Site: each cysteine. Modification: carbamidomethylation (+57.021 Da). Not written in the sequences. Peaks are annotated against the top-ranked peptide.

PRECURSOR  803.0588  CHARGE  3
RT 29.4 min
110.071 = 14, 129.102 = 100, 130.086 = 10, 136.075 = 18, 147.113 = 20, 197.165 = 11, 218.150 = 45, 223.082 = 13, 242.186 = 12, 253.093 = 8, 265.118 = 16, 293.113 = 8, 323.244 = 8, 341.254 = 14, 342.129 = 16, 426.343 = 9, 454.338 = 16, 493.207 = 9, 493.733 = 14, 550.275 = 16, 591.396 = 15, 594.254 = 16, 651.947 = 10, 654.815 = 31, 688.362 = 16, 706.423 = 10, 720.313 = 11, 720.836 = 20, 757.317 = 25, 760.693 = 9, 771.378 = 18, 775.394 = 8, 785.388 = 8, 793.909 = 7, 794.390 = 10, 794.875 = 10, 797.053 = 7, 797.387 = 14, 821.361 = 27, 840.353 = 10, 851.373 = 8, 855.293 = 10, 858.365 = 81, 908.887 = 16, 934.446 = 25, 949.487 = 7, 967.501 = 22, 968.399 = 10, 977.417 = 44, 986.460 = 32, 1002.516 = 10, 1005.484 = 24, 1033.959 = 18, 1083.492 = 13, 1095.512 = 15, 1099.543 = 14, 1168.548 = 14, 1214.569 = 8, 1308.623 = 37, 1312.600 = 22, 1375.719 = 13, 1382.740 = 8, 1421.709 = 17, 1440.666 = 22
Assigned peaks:
| m/z | ion |
|---|---|
| 147.113 | y1+ |
| 218.150 | y2+ |
| 493.207 | y4+ |
| 594.254 | y5+ |
| 757.317 | y6+ |
| 858.365 | y7+ |
| 986.460 | y8+ |
| 493.733 | y8++ |
| 1099.543 | y9+ |
| 550.275 | y9++ |
| 1214.569 | y10+ |
| 1440.666 | y12+ |
| 720.836 | y12++ |
| 851.373 | y14++ |
| 908.887 | y15++ |
| 977.417 | y16++ |
| 1033.959 | y17++ |
| 1083.492 | y18++ |
| 242.186 | b2+ |
| 341.254 | b3+ |
| 454.338 | b4+ |
| 591.396 | b5+ |
| 706.423 | b6+ |
| 967.501 | b8+ |
| 1308.623 | b11+ |
| 654.815 | b11++ |
| 1421.709 | b12+ |
| 1095.512 | b18++ |
| 129.102 | y1-H2O+ |
| 130.086 | y1-NH3+ |
| 840.353 | y7-H2O+ |
| 323.244 | b3-H2O+ |
| 949.487 | b8-H2O+ |
| 426.343 | a4+ |
| 797.053 | p-H2O+++ |
| 797.387 | p-NH3+++ |
| 253.093 | int(HD) |
| 265.118 | int(TY) |
| 342.129 | int(PED) |
| 110.071 | immonium H |
| 136.075 | immonium Y |
Possible sequences:
- KLVIHDCTPEDIKTYTCDAK | 0.99
PTMs: only the fixed ones; Elemental formula: C103H167N27O35S2; Error: -0.6 ppm; Bonds covered: 15 of 19; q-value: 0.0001; Protein: Titin (TTN, Q8WZ42); Position in protein: 13267-13286; Species: Homo sapiens; Measured neutral mass: 2406.155 Da; Order not fixed by the main ion series: K1-L2, C7-T8, P9-E10, C17-D18
Likely co-fragmented peptide: YEGSYALTSEEAER [z=2] - b2+ 293.113, y6+ 720.313, y7+ 821.361, y8+ 934.446, y9+ 1005.484, y10+ 1168.548, y12+ 1312.600

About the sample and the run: The sample was taken from Homo sapiens. The sample: material: right atrium biopsy; clinical group: mitral valve regurgitation; fraction: 10. The protease here was trypsin. Precursors were fragmented using HCD; instrument: Q Exactive.